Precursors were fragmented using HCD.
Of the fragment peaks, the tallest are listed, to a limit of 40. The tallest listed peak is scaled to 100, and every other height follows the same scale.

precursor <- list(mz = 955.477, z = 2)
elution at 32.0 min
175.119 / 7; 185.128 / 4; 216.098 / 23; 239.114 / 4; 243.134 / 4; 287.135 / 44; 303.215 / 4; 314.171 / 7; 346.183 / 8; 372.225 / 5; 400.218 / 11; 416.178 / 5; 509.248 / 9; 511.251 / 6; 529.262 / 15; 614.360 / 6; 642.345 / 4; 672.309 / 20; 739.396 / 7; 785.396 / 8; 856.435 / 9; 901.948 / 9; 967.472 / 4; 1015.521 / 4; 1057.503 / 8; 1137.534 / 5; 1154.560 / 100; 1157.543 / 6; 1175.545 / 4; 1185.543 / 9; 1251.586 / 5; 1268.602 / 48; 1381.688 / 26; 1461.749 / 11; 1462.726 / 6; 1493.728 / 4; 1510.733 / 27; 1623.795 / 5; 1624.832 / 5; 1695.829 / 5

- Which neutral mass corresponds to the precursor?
  It comes to 1908.939 Da, via (m/z − 1.00728) × 2.

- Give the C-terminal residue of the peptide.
  That is arginine (R).

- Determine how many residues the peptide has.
  Number of residues: 17.

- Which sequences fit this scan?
  SQAIELNPSNAIYYGNR
Conf.: 0.99
Runners-up: none

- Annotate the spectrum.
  [(175.119, "y1"), (346.183, "y3"), (509.248, "y4"), (672.309, "y5"), (785.396, "y6"), (856.435, "y7"), (1057.503, "y9"), (1154.560, "y10"), (1268.602, "y11"), (1381.688, "y12"), (1510.733, "y13"), (216.098, "b2"), (287.135, "b3"), (400.218, "b4"), (529.262, "b5"), (642.345, "b6"), (1137.534, "y10-NH3"), (1251.586, "y11-NH3"), (511.251, "b5-H2O"), (372.225, "a4"), (185.128, "int. AI"), (243.134, "int. IE"), (314.171, "int. AIE")]